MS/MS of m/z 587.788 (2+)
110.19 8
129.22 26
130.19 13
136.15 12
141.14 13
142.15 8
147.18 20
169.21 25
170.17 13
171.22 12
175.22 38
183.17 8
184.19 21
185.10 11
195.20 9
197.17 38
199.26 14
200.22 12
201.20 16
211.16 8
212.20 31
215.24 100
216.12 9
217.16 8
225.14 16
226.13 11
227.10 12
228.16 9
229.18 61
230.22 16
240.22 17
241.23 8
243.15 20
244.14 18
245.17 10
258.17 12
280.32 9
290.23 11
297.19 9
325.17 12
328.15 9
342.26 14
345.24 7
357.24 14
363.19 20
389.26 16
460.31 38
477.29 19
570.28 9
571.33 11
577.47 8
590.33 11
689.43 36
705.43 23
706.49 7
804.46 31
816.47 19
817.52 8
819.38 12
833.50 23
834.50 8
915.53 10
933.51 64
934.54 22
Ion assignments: 147.18 = y1, 363.19 = y3, 477.29 = y4, 590.33 = y5, 705.43 = y6, 833.50 = y7, 229.18 = b2, 342.26 = b3, 129.22 = y1-H2O, 258.17 = y2-H2O, 345.24 = y3-H2O, 460.31 = y4-NH3, 816.47 = y7-NH3, 211.16 = b2-H2O, 212.20 = b2-NH3, 325.17 = b3-NH3, 201.20 = a2, 706.49 = y6 M+1, 817.52 = y7-NH3 M+1, 834.50 = y7 M+1
Putative peptide: NNIQDINSEK
Match confidence: almost certain
Other candidates: n/a
Elemental formula: C47H79N15O20
Monoisotopic mass: 1173.5626 Da
Bond coverage: 7 of 9
Protein match: Cell growth-regulating nucleolar protein (551406, A0A7M7RBZ3)
Protein positions: 148-157
Precursor neutral mass: 1173.561 Da
Stretches of unproven order: S8-E9

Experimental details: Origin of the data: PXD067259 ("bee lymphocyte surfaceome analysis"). The sample was prepared from Apis mellifera. Sample details: material: hemocytes; extract: cell-surface tryptic shaving peptides. The proteins had been digested by trypsin. Note that the data were acquired on Orbitrap Exploris 240 with HCD fragmentation. The fragment scans are low resolution (about ±0.5 m/z).